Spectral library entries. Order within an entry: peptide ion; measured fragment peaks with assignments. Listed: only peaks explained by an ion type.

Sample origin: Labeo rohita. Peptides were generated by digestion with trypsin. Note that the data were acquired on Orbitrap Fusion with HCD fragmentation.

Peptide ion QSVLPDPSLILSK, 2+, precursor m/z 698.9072
(129.101, 7%) [y1-H2O]  (188.102, 7%) [a2]  (198.086, 12%) [b2-H2O]  (199.069, 8%) [b2-NH3]  (216.096, 23%) [b2]
(234.143, 7%) [y2]  (297.153, 33%) [b3-H2O]  (315.163, 42%) [b3]  (347.226, 7%) [y3]  (410.237, 15%) [b4-H2O]
(411.255, 7%) [internal PSLI]  (428.251, 7%) [b4]  (485.283, 11%) [y9^2]  (622.316, 7%) [b6-H2O]  (623.331, 13%) [internal PDPSLI]
(689.895, 15%) [precursor-H2O^2]  (690.396, 22%) [precursor-H2O^2 isotope]  (757.477, 52%) [y7]  (969.553, 100%) [y9]  (1082.634, 17%) [y10]
(1181.700, 10%) [y11]
Estimated confidence: 99%

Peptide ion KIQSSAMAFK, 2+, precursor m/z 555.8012
(120.079, 18%) [imm. F]  (129.101, 100%) [y1-H2O]  (130.085, 19%) [y1-NH3]  (147.111, 35%) [y1]  (274.117, 13%) [internal AMA]
(294.178, 18%) [y2]  (365.214, 7%) [y3]  (741.352, 24%) [y7]  (746.373, 9%) [b7]  (817.416, 14%) [b8]
(851.398, 9%) [y8-H2O]  (852.378, 21%) [y8-NH3]  (869.408, 40%) [y8]  (982.486, 29%) [y9]
Estimated confidence: 99%

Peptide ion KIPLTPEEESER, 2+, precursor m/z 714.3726
(175.118, 6%) [y1]  (183.148, 21%) [internal IP-CO]  (211.143, 28%) [internal IP]  (214.191, 3%) [a2]  (215.138, 2%) [internal LT]
(224.174, 4%) [b2-H2O]  (242.185, 10%) [b2]  (312.190, 30%) [internal PLT]  (391.190, 2%) [y3]  (438.188, 6%) [y7^2]
(479.706, 7%) [y8-H2O^2]  (488.712, 10%) [y8^2]  (520.234, 3%) [y4]  (584.774, 18%) [y10-H2O^2]  (593.779, 53%) [y10^2]
(649.276, 4%) [y5]  (650.315, 4%) [y11^2]  (778.319, 3%) [y6]  (875.367, 81%) [y7]  (976.413, 41%) [y8]
(1089.494, 13%) [y9]  (1186.546, 100%) [y10]  (1299.634, 5%) [y11]
Estimated confidence: 99%

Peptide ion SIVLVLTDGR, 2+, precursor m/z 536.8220
(173.127, 100%) [a2]  (175.118, 5%) [y1]  (185.163, 28%) [internal IV-CO]  (201.122, 76%) [b2]  (213.158, 26%) [internal IV]
(232.139, 42%) [y2]  (282.179, 5%) [b3-H2O]  (300.190, 62%) [b3]  (312.226, 5%) [internal VLV]  (347.165, 8%) [y3]
(395.262, 5%) [b4-H2O]  (413.273, 18%) [b4]  (448.212, 30%) [y4]  (512.340, 4%) [b5]  (561.295, 74%) [y5]
(660.362, 95%) [y6]  (773.444, 82%) [y7]  (872.511, 61%) [y8]
Estimated confidence: 99%